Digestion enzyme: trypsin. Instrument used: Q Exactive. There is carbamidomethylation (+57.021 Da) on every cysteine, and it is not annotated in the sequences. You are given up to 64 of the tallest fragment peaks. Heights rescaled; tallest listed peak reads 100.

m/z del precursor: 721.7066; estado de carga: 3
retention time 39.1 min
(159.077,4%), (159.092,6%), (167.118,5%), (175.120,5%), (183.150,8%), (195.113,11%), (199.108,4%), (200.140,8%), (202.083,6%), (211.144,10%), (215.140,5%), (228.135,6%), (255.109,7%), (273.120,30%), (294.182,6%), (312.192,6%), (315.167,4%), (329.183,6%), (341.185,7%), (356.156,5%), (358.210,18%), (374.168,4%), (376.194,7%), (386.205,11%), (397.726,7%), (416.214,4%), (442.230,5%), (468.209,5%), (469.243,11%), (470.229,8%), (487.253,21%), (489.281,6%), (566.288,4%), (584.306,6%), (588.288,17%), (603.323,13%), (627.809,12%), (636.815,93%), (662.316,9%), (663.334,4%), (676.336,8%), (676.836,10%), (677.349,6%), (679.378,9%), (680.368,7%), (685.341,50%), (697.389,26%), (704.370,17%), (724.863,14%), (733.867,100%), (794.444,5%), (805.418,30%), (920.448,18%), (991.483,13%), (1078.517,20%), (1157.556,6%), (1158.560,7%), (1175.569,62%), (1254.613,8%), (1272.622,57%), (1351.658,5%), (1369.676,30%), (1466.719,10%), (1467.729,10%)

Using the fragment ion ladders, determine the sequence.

The neutral mass calculated from the precursor m/z 721.7066 and charge 3+ is 2162.098 Da.

The y series goes from the C-terminus, and its starting value is water plus a proton (19.018):
y1 175.120: +156.102 = R
y3 376.194: +201.074 = possibly N + S (order not shown)
y4 489.281: +113.087 = L/I
y5 603.323: +114.042 = N
y6 704.370: +101.047 = T
y7 805.418: +101.048 = T
y8 920.448: +115.030 = D
y9 991.483: +71.035 = A
y10 1078.517: +87.034 = S
y11 1175.569: +97.052 = P
y12 1272.622: +97.053 = P
y13 1369.676: +97.054 = P
y14 1466.719: +97.043 = P
The last y ion falls 696.39 short of MH+, which corresponds to a gap of unknown composition

Take a proton (1.007) as the start and read the b series from the N-terminus:
b2 159.077: +158.070 = possibly A + S, or G + T (order not shown)
b3 273.120: +114.043 = N
b4 386.205: +113.085 = L/I
b5 487.253: +101.048 = T
b6 584.306: +97.053 = P
b7 697.389: +113.083 = L/I
b8 794.444: +97.055 = P

Together the steps give <158.070>NLTPLPPPPSADTTNL<201.074>R, with each open stretch written as its mass. Read L as L or I.

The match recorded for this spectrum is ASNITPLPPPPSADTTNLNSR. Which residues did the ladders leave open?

The gap of 158.070 is AS, calculated 158.069.
The gap of 201.074 is NS, calculated 201.075.
The whole peptide comes to 2162.097 Da, against 2162.098 measured.

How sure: very strong
Peak assignments:
- y14(2+), 733.867
- y12(2+), 636.815
- y11, 1175.569
- y12, 1272.622
- y13(2+), 685.341
- b3, 273.120
- y7, 805.418
- y13, 1369.676
- b7, 697.389
- b5, 487.253
- y10, 1078.517
- y8, 920.448
- a4, 358.210
- y11(2+), 588.288
- y6, 704.370
- y14-H2O(2+), 724.863
- y5, 603.323
- y9, 991.483
- y12-H2O(2+), 627.809
- b4, 386.205
- b5-H2O, 469.243
- internal PP, 195.113
- y14 isotope, 1467.729
- internal PL, 211.144
- y14, 1466.719
- y13-H2O(2+) isotope, 676.836
- b7-H2O, 679.378
- internal NI-CO, 200.140
- internal PL-CO, 183.150
- b5-NH3, 470.229
- y13-H2O(2+), 676.336
- y12-H2O, 1254.613
- b3-H2O, 255.109
- y11-H2O isotope, 1158.560
- b7-NH3, 680.368
- y3, 376.194
- internal ITP, 312.192
- internal SN, 202.083
- y4, 489.281
- internal NI, 228.135
- internal NIT, 329.183
- b6, 584.306
- y11-H2O, 1157.556
- internal ITP-H2O, 294.182
- internal PP-CO, 167.118
- internal PPSAD, 468.209
- internal IT, 215.140
- b8, 794.444
- y13-H2O, 1351.658
- y1, 175.120
- internal SNIT, 416.214
- internal SNI, 315.167
- internal TP, 199.108
- b2, 159.077